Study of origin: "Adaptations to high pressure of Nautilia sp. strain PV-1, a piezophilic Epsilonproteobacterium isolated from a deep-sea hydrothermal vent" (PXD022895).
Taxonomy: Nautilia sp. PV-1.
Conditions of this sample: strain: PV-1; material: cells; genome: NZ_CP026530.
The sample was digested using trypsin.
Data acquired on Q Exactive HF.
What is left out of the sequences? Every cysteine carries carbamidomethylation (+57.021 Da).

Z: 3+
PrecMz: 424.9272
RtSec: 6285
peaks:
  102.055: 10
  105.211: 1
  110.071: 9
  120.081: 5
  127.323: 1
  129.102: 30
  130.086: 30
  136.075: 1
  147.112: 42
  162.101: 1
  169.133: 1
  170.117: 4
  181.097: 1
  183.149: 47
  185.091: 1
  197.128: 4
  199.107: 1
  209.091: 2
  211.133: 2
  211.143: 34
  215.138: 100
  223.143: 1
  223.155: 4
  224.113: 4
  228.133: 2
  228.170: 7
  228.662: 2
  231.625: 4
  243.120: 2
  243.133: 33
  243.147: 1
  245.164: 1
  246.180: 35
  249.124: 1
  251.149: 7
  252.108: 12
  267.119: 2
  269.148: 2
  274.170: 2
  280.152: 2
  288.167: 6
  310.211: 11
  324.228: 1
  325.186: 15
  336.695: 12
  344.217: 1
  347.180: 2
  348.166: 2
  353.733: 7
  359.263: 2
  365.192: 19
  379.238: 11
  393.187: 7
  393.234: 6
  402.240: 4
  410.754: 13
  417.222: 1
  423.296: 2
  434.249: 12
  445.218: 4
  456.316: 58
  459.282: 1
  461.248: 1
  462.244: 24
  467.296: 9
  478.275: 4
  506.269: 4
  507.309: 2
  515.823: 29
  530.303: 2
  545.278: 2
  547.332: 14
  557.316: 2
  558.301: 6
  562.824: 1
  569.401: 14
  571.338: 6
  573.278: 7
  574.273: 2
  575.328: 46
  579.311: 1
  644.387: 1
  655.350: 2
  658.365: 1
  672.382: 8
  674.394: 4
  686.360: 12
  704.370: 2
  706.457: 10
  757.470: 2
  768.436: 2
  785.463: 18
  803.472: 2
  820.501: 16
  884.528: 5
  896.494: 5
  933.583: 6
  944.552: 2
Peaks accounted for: {"215.138": "a2+", "456.316": "y4+", "183.149": "int. PL-CO", "575.328": "int. PLNHL", "147.112": "y1+", "246.180": "y2+", "211.143": "int. PL", "243.133": "b2+", "130.086": "y1-NH3+", "129.102": "y1-H2O+", "515.823": "y9++", "462.244": "int. PLNH", "365.192": "int. LNH", "820.501": "y7+", "325.186": "int. PLN", "569.401": "y5+", "410.754": "y7++", "252.108": "int. NH", "686.360": "b6-H2O+", "310.211": "int. PIV", "706.457": "y6+", "102.055": "imm(E)", "467.296": "y8++", "110.071": "imm(H)", "672.382": "int. PLNHLP", "251.149": "int. HL", "353.733": "y6++", "228.170": "y2-H2O+", "571.338": "y10-H2O++", "933.583": "y8+", "896.494": "b8-H2O+", "478.275": "int. LNHL", "224.113": "int. NH-CO", "402.240": "y7-NH3++", "223.155": "int. HL-CO", "423.296": "int. LPIV", "359.263": "y3+", "507.309": "y9-NH3++", "228.662": "y4++", "803.472": "y7-NH3+", "228.133": "int. LN", "704.370": "b6+", "344.217": "y9+++", "324.228": "int. LPI"}
Potential peptides:
* IEPLNHLPIVK	near certain
PTMs: none
Elemental formula: C60H101N15O15
Theoretical neutral mass: 1271.7602 Da
Mass error: -0.3 ppm
Source protein: Fumarate reductase iron-sulfur subunit (NAMH_1124, B9LA63)
Residues: 91-101